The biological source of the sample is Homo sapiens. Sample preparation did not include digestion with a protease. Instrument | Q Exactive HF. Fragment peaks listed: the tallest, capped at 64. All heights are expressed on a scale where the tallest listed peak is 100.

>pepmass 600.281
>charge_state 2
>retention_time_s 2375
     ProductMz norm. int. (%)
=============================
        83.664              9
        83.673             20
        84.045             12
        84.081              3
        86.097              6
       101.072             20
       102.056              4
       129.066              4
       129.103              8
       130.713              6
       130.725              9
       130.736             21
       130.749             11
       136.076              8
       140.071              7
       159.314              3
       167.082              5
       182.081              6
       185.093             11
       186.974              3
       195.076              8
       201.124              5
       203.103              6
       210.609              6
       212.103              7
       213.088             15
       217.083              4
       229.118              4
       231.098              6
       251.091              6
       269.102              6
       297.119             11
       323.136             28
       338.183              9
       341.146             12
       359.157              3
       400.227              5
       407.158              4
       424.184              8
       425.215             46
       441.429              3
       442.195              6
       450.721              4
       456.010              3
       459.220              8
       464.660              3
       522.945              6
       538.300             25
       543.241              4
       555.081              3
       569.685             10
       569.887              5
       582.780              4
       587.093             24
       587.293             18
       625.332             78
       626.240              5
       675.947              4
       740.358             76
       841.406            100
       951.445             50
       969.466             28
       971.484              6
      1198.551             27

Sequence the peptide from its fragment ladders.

The neutral mass calculated from the precursor m/z 600.281 and charge 2+ is 1198.547 Da.

Starting from water plus a proton (19.018), the y series reads from the C-terminus:
y1 182.081: +163.063 = Y
y2 338.183: +156.102 = R
y3 425.215: +87.032 = S
y4 538.300: +113.085 = L/I
y5 625.332: +87.032 = S
y6 740.358: +115.026 = D
y7 841.406: +101.048 = T
y8 969.466: +128.060 = Q
Difference between MH+ and the last y ion: 230.09 = a gap, perhaps E + T

b ladder as read from the N-terminus, with a proton (1.007) as the base:
b2 231.098: +230.091 = a gap, perhaps E + T, or M + V
b3 359.157: +128.059 = Q

These steps get as far as <230.091>QTDSLSRY, leaving the gaps open. I and L are not distinguished.

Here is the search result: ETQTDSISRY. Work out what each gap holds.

ET accounts for the 230.091 gap (calc. 230.090).
Calculated mass 1198.547 Da; observed 1198.547 Da.

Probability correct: 99%
Peak assignments: y1 (182.081) | y2 (338.183) | y3 (425.215) | y4 (538.300) | y5 (625.332) | y6 (740.358) | y7 (841.406) | y8 (969.466) | b2 (231.098) | b3 (359.157) | b2-18 (213.088) | b3-18 (341.146) | b4-18 (442.195) | a1 (102.056) | a2 (203.103) | int SI (201.124) | int TD (217.083) | immonium E-18 (84.045) | immonium L/I (86.097) | immonium Q (101.072) | immonium Y (136.076)